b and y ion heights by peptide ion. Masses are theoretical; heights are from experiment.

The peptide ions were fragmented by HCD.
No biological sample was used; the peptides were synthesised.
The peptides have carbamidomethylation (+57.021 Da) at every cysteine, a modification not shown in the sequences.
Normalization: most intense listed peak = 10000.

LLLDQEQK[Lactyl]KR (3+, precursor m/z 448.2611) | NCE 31
* 175.119 : 2681 y1
* 227.175 : 2260 b2
* 303.214 : 313 y2
* 340.259 : 42 b3
* 380.719 : 563 y5++
* 444.749 : 1901 y6++
* 502.262 : 4148 y7++
* 503.330 : 541 y3
* 558.804 : 10000 y8++
* 615.346 : 2849 y9++
* 631.389 : 1127 y4
* 760.431 : 1744 y5
* 888.490 : 432 y6
* 1003.517 : 656 y7

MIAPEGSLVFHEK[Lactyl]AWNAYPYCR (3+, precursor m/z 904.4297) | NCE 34
* 175.119 : 4983 y1
* 245.132 : 10000 b2
* 316.169 : 2605 b3
* 1085.512 : 895 y17++

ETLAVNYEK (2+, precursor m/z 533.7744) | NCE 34
* 147.113 : 3159 y1
* 231.098 : 1783 b2
* 276.155 : 1692 y2
* 344.182 : 428 b3
* 415.219 : 249 b4
* 439.219 : 2974 y3
* 553.262 : 6841 y4
* 652.330 : 8467 y5
* 723.367 : 10000 y6
* 836.451 : 4377 y7
* 937.499 : 522 y8

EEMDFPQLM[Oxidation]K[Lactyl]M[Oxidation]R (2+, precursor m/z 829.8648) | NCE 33
* 175.119 : 2664 y1
* 259.092 : 5942 b2
* 322.154 : 635 y2
* 390.133 : 508 b3
* 504.254 : 4375 y7++
* 505.160 : 1359 b4
* 522.270 : 1170 y3
* 577.788 : 536 y8++
* 652.228 : 397 b5
* 669.306 : 1646 y4
* 782.390 : 1658 y5
* 910.448 : 1360 y6
* 1007.501 : 10000 y7
* 1154.570 : 1193 y8
* 1269.597 : 696 y9

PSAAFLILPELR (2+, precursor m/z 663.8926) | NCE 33
* 175.119 : 2710 y1
* 185.092 : 2520 b2
* 256.129 : 6509 b3
* 288.203 : 3286 y2
* 327.166 : 5352 b4
* 474.235 : 2231 b5
* 514.298 : 5244 y4
* 587.319 : 2139 b6
* 627.382 : 6270 y5
* 700.403 : 931 b7
* 740.466 : 10000 y6
* 853.551 : 9521 y7
* 1000.619 : 8926 y8
* 1071.656 : 4741 y9
* 1142.693 : 3428 y10
* 1229.725 : 4546 y11

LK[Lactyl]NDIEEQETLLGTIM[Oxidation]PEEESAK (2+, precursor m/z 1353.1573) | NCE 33
* 305.182 : 1603 y3
* 543.277 : 2664 b4
* 563.267 : 1755 y5
* 789.362 : 10000 y7
* 1207.551 : 2856 y11